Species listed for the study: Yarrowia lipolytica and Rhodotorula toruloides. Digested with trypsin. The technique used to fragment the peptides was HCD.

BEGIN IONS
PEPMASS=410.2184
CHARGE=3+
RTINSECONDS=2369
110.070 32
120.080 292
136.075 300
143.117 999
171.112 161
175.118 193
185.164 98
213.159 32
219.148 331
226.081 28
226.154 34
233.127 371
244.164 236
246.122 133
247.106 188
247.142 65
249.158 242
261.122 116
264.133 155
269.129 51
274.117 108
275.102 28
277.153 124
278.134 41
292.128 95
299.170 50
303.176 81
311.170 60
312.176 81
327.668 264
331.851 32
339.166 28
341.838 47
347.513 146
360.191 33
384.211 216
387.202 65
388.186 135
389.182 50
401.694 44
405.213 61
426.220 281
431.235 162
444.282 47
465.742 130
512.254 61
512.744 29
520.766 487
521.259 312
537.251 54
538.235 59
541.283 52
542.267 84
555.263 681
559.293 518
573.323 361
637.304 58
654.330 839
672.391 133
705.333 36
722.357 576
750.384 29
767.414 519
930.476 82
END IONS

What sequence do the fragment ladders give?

In neutral form, the 3+ precursor at m/z 410.2184 has a mass of 1227.633 Da.

The y ladder begins at 19.018 (water plus a proton) and is read from the C-terminus:
y1 175.118: +156.100 = R
y2 312.176: +137.058 = H
y3 426.220: +114.044 = N
y4 555.263: +129.043 = E
y5 654.330: +99.067 = V
y6 767.414: +113.084 = L/I
y7 930.476: +163.062 = Y
MH+ exceeds the last y ion by 298.16, corresponding to an unassigned stretch

b fragments, read from the N-terminus, starting with one proton (1.007):
b2 171.112: +170.105 = maybe A + V, or G + L/I; order not shown
b3 299.170: +128.058 = Q

Result: [gap 170.105]QYLVENHR, incomplete where a mass is shown. I and L are not distinguished.

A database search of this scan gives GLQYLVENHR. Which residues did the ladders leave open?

170.105 Da is GL, whose residues add up to 170.106.
Peptide mass: 1227.636 Da (calculated).

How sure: 99%
What each peak is:
110.07: immonium H
136.08: immonium Y
143.12: a2
171.11: b2
175.12: y1
185.16: internal LV-CO
213.16: internal LV
249.16: internal YL-CO
264.13: internal QY-CO
269.13: y4-H2O 2+
277.15: internal YL
278.13: y4 2+
292.13: internal QY
299.17: b3
312.18: y2
327.67: y5 2+
384.21: y6 2+
405.21: internal LQY
426.22: y3
465.74: y7 2+
520.77: y8-H2O 2+
521.26: y8-NH3 2+
537.25: y4-H2O
538.24: y4-NH3
555.26: y4
637.30: y5-NH3
654.33: y5
750.38: y6-NH3
767.41: y6
930.48: y7